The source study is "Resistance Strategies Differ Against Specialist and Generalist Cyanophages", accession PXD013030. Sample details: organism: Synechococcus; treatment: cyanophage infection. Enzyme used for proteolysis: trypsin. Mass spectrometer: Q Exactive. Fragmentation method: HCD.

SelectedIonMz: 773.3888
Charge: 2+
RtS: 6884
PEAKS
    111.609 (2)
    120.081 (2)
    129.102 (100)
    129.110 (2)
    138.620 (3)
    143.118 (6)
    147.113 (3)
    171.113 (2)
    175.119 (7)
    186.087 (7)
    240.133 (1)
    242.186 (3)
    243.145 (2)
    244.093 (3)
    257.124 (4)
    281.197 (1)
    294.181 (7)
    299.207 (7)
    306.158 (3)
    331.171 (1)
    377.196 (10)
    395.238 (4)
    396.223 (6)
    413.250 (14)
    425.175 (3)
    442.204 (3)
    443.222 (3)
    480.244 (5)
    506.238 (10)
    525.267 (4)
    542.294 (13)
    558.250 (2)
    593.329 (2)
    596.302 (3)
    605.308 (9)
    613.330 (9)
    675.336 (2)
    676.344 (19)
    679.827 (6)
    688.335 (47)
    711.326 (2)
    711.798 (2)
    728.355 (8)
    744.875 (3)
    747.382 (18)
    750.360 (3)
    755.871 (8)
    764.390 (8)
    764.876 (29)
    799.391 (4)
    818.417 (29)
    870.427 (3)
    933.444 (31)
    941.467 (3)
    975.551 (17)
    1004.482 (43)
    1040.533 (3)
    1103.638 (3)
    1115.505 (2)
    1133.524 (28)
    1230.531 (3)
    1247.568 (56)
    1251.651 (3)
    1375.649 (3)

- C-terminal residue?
  Arginine, R.

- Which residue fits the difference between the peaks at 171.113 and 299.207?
  The residue matching the gap of 128.094 is lysine (K), residue mass 128.095.

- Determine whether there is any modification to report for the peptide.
  Negative.

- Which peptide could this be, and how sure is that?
  GLKNEADAAAVEAMR
Match confidence: 0.99
Next best: n/a

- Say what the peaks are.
  y1 = 175.119; y2 = 306.158; y3 = 377.196; y4 = 506.238; y5 = 605.308; y6 = 676.344; y7 = 747.382; y8 = 818.417; y9 = 933.444; y10 = 1004.482; y11 = 1133.524; y12 = 1247.568; y13 = 1375.649; y13++ = 688.335; y14++ = 744.875; b2 = 171.113; b3 = 299.207; b4 = 413.250; b5 = 542.294; b6 = 613.330; b7 = 728.355; b8 = 799.391; b9 = 870.427; b10 = 941.467; b11 = 1040.533; y11-H2O = 1115.505; y12-NH3 = 1230.531; y13-NH3++ = 679.827; b3-H2O = 281.197; b4-H2O = 395.238; b4-NH3 = 396.223; b5-NH3 = 525.267; b6-NH3 = 596.302; b7-NH3 = 711.326; a2 = 143.118; prec-H2O++ = 764.390; prec-NH3++ = 764.876; internal LK = 242.186; internal KN = 243.145; internal NE = 244.093; internal KNEA = 443.222
Apparently also in the isolation window: GQAGQKPALTIGEFK/2 at m/z 772.92, with y1 = 147.113; b2 = 186.087; b3 = 257.124; y2 = 294.181; b5 = 442.204; y4 = 480.244; y5 = 593.329; y9 = 975.551; y10 = 1103.638